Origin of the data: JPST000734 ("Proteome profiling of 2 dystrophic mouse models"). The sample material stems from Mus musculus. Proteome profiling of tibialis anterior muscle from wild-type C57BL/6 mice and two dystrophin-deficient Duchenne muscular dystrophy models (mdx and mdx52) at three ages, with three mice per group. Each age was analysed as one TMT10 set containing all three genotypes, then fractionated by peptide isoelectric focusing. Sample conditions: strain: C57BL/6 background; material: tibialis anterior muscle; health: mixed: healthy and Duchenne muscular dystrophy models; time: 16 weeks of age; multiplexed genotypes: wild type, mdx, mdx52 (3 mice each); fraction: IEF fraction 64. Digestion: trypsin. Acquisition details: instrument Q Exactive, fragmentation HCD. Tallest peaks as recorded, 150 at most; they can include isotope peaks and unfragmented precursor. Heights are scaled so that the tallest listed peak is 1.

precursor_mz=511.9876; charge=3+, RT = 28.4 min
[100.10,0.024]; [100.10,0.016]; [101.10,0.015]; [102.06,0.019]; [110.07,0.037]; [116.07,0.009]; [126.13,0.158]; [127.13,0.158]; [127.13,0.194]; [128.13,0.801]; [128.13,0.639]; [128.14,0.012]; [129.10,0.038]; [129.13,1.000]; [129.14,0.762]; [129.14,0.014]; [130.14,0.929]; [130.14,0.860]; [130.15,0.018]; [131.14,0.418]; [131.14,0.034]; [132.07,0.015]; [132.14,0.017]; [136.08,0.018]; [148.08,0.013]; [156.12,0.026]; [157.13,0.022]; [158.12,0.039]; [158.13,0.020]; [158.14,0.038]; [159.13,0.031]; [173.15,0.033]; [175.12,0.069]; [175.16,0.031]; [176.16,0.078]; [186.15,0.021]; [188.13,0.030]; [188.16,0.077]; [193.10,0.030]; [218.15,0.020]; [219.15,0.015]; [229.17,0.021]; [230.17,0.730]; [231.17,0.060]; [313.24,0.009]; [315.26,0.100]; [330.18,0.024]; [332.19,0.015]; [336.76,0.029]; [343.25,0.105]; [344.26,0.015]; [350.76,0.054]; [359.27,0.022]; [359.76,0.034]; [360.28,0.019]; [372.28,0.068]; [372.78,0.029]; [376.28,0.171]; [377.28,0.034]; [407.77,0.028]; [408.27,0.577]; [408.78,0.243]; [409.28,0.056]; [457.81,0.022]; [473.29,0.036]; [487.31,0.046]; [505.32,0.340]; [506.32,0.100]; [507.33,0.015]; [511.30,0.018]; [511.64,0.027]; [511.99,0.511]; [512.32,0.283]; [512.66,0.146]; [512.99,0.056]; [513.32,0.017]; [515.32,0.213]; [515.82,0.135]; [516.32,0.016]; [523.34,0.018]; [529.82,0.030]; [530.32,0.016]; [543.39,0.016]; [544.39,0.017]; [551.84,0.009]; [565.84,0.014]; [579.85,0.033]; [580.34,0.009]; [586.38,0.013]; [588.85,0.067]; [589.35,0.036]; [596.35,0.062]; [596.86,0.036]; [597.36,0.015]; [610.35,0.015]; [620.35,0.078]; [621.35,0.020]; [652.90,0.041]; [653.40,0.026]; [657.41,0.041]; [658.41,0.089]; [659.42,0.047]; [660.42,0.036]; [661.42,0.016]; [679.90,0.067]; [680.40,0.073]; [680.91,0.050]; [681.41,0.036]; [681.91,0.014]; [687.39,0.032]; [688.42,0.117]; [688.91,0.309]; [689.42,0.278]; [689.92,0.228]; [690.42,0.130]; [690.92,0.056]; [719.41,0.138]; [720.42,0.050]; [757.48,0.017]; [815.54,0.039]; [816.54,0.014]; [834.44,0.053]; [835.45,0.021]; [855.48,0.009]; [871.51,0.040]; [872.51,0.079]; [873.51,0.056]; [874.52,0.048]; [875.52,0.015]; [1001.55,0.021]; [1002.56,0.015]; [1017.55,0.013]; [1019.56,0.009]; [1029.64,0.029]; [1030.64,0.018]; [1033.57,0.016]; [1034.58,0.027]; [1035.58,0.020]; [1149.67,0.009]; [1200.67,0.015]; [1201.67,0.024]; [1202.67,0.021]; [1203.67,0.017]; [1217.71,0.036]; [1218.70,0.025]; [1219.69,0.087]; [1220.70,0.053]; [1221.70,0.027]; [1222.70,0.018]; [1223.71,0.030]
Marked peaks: 376.28 y1+ +K(+229.16), 505.32 y2+ +E, 620.35 y3+ +D, 719.41 y4+ +V, 834.44 y5+ +D, 596.35 y6++ +K(+229.16), 343.25 b1+ +(+229.16)-I, 350.76 b2++ +K(+229.16), 815.54 b3+ +D, 408.27 b3++, 457.81 b4++ +V, 1029.64 b5+ +D, 515.32 b5++, 579.85 b6++ +E, 487.31 y2-H2O+, 315.26 a1+, 511.99 precursor+++, 687.39 int(K(+229.16)DVD), 102.06 immonium E, 230.17 whole tag, 126.13 reporter, 127.13 reporter, 127.13 reporter, 128.13 reporter, 128.13 reporter, 128.14 reporter, 129.13 reporter, 129.14 reporter, 129.14 reporter, 130.14 reporter, 130.14 reporter, 130.15 reporter, 131.14 reporter, 131.14 reporter, 132.14 reporter isotope, 231.17 whole tag isotope, 344.26 b1+ isotope, 377.28 y1+ isotope, 408.78 b3++ isotope, 409.28 b3++ 2nd isotope, 506.32 y2+ isotope, 507.33 y2+ 2nd isotope, 512.32 precursor+++ isotope, 512.66 precursor+++ 2nd isotope, 512.99 precursor+++ 3rd isotope, 515.82 b5++ isotope, 516.32 b5++ 2nd isotope, 580.34 b6++ isotope, 596.86 y6++ isotope, 597.36 y6++ 2nd isotope, 621.35 y3+ isotope, 720.42 y4+ isotope, 816.54 b3+ isotope, 835.45 y5+ isotope, 1030.64 b5+ isotope
Peptide call: (+229.16)-IK(+229.16)DVDEK(+229.16), 99%
Modifications: a TMT 6/10/11-plex tag on the N-terminus, a TMT 6/10/11-plex tag on K2 and a TMT 6/10/11-plex tag on K7
Formula: C60[13C]12H123N12[15N]3O20
Theoretical neutral mass: 1532.9382 Da
Precursor error: +1.8 ppm
Matched intensity: 74%
Bond coverage: 6 of 6
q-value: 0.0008
Protein match: Serine protease HTRA1 (Htra1, Q9R118)
Position in protein: 242-248
Species: Mus musculus
Neutral mass: 1532.941 Da